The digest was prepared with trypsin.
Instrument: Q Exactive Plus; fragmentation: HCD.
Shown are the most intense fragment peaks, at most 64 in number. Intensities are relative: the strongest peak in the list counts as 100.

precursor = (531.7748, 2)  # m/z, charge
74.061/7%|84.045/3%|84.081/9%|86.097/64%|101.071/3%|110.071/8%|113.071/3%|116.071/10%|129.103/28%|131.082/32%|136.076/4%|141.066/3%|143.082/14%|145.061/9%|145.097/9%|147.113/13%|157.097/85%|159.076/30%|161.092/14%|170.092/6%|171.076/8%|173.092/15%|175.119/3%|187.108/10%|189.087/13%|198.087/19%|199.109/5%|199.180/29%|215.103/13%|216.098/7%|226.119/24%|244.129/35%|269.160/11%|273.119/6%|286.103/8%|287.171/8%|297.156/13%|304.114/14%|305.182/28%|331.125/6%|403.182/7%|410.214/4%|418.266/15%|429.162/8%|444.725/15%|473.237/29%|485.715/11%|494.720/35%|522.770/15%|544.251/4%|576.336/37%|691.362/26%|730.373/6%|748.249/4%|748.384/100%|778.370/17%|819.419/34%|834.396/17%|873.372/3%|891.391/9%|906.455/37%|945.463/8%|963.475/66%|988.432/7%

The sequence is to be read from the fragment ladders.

From precursor m/z 531.7748 and charge 2+, the neutral mass comes to 1061.535 Da.

Start at 19.018 (water plus a proton) and follow the y series from the C-terminus:
y1 147.113: +128.095 = K
y3 305.182: +158.069 = maybe A + S, or G + T; order not shown
y4 418.266: +113.084 = L/I
y6 576.336: +158.070 = maybe A + S, or G + T; order not shown
y7 691.362: +115.026 = D
y8 748.384: +57.022 = G
y9 819.419: +71.035 = A
y10 906.455: +87.036 = S
y11 963.475: +57.020 = G
From the end of the y ladder to the whole peptide (MH+): 99.07 = V

From a start of one proton (1.007), the b ions read from the N-terminal end:
b ion 157.097: +156.090 = maybe R, or G + V; order not shown
b ion 244.129: +87.032 = S

These steps get as far as VGSAGD<gap 158.070>L<gap 158.069>K, leaving the gaps open. L stands for leucine or isoleucine, which have the same mass.

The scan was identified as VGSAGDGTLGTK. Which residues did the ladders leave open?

GT weighs 158.069, for the gap of 158.070.
GT weighs 158.069, for the gap of 158.069.
Whole peptide: calculated 1061.535 Da, measured 1061.535.

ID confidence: 99%
Ions assigned:
147.11  y1 +K
305.18  y3 +GT
418.27  y4 +L
576.34  y6 +GT
691.36  y7 +D
748.38  y8 +G
819.42  y9 +A
410.21  y9(2+)
906.46  y10 +S
963.48  y11 +G
157.10  b2 +VG
244.13  b3 +S
287.17  y3-18
730.37  y8-18
444.73  y10-18(2+)
945.46  y11-18
473.24  y11-18(2+)
226.12  b3-18
297.16  b4-18
129.10  a2
522.77  precursor-18(2+)
131.08  internal-SA-28
141.07  internal-SA-18
145.06  internal-GS
159.08  internal-SA
198.09  internal-GSA-18
216.10  internal-GSA
273.12  internal-GSAG
331.13  internal-SAGD
74.06  immonium T
84.08  immonium K-17
86.10  immonium L/I